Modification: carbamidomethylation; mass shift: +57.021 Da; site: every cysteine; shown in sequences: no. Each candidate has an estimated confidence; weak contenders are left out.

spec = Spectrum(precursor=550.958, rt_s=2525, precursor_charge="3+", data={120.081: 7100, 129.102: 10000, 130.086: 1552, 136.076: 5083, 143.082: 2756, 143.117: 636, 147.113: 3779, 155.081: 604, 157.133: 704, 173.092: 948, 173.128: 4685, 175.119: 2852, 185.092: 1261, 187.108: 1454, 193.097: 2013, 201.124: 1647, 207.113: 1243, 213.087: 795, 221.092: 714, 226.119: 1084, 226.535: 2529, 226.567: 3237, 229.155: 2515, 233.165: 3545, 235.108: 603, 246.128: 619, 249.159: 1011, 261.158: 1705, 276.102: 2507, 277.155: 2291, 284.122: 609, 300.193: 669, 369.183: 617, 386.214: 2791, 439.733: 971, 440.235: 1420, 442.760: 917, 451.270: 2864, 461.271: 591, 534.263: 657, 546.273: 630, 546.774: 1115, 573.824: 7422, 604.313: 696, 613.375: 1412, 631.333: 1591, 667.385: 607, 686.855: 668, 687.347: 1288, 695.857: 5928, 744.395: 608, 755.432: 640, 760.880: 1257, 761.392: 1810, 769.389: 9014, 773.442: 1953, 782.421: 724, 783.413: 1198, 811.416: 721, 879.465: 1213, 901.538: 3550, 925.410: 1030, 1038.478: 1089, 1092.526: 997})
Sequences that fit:
- IFEDVRYDVKPNR - near certain
Modifications: none | Theoretical neutral mass: 1649.8526 Da | Intensity explained: 41% | Protein match: Type I glutamate--ammonia ligase (glnA, A0ABX5QTI6) | Organism: Fervidobacterium changbaicum | Measured neutral mass: 1649.852 Da | Specificity: one end was not made by the enzyme | Order taken from the database: V5-D8, V9-K10, P11-N12
Labelled peaks: 120.081 (F immonium) | 136.076 (Y immonium) | 175.119 (y1+) | 233.165 (a2+) | 261.158 (b2+) | 369.183 (y3-NH3+) | 386.214 (y3+) | 534.263 (internal DVRY) | 573.824 (y9++) | 613.375 (y5+) | 631.333 (y10++) | 686.855 (y11-H2O++) | 687.347 (y11-NH3++) | 695.857 (y11++) | 760.880 (y12-NH3++) | 769.389 (y12++) | 1038.478 (b8+)

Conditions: Source organism: Fervidobacterium changbaicum. Sample details: strain: CBS-1; genome: CP026721. The peptides result from digestion with trypsin. Note that the instrument was Orbitrap Exploris 480.